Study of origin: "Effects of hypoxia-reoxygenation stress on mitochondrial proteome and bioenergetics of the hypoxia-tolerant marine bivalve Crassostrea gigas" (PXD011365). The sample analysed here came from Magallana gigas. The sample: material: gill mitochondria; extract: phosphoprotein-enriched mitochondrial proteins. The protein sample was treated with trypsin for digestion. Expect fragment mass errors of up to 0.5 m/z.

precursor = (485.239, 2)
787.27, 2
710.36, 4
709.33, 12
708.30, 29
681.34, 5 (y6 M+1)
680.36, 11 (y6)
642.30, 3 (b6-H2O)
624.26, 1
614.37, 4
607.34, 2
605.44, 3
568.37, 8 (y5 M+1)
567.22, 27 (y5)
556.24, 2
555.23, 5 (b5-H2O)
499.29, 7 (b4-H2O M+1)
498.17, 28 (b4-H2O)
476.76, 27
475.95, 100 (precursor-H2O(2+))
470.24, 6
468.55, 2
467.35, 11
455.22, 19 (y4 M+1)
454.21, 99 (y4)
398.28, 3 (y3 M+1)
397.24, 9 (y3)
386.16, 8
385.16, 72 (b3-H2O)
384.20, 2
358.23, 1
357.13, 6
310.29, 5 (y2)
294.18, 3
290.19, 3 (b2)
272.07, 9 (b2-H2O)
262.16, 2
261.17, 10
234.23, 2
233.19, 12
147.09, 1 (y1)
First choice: EC[+57.0215]LLGSYK
Conf.: 0.99
Mods: carbamidomethylation on C2
Monoisotopic mass: 968.4637 Da
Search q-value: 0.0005
Observed mass: 968.463 Da